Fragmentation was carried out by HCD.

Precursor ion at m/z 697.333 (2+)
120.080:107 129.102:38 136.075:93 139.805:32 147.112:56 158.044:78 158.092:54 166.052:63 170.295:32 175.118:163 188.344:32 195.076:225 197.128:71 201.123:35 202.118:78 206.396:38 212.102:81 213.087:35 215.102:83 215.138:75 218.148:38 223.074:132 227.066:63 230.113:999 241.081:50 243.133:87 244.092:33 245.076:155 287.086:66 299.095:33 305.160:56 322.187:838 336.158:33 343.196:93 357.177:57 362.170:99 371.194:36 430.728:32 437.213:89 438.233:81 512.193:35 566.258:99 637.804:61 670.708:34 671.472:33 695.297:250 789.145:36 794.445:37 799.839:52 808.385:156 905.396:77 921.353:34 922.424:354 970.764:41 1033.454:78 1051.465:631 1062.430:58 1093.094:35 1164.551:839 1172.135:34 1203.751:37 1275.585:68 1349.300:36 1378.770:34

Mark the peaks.
120.080 is imm. F | 158.092 is y1-NH3 | 175.118 is y1 | 202.118 is a2 | 212.102 is b2-H2O | 213.087 is b2-NH3 | 215.138 is IE-CO internal | 227.066 is ED-H2O internal | 230.113 is b2 | 243.133 is IE internal | 244.092 is EN internal | 245.076 is ED internal | 305.160 is y2-NH3 | 322.187 is y2 | 343.196 is b3 | 357.177 is IEN internal | 371.194 is QIE internal | 437.213 is y3 | 566.258 is y4 | 637.804 is y10-H2O(2+) | 695.297 is y5 | 808.385 is y6 | 905.396 is y7-NH3 | 922.424 is y7 | 1033.454 is y8-H2O | 1051.465 is y8 | 1164.551 is y9 | 1275.585 is y10-NH3

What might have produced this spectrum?
TQIENIEEDFR (secure, 99%)